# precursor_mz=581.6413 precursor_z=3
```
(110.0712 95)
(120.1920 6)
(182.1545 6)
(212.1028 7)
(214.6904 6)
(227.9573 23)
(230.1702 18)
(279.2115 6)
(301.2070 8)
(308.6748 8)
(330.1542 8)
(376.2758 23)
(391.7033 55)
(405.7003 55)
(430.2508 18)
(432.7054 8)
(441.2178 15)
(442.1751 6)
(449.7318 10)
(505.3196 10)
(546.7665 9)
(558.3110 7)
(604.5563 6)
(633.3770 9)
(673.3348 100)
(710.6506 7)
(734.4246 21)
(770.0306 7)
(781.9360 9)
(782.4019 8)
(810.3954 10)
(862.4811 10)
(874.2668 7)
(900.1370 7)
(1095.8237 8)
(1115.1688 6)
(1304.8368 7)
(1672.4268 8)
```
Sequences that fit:
1. [TMT6plex]-AEQDHAQTQEK[TMT6plex] - confident, 99%
Modifications: a TMT 6/10/11-plex tag on the N-terminus and a TMT 6/10/11-plex tag on K11 | Elemental formula: C67[13C]8H121N19[15N]2O26 | Share of listed intensity explained: 67% | Neutral mass: 1741.902 Da | Residues the ladder does not order: none
Identified fragments:
110.0712 → H immonium
230.1702 → cleaved tag
301.2070 → b1
376.2758 → y1
405.7003 → b5++
430.2508 → b2
432.7054 → b6-NH3++
441.2178 → b6++
505.3196 → y2
546.7665 → b8-H2O++
558.3110 → b3
633.3770 → y3
673.3348 → b4
734.4246 → y4
782.4019 → a5
810.3954 → b5
862.4811 → y5

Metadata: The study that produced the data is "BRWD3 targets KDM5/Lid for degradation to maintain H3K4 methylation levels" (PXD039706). The sample material stems from Drosophila melanogaster. Conditions of this sample: material: embryos; time: 18-24 h after egg laying; extract: anti-HA immunoprecipitation; mixed conditions: BRWD3-HA IP and Oregon-R control IP, 3 replicates each. Enzyme: trypsin. Which instrument and fragmentation? Orbitrap Fusion and HCD.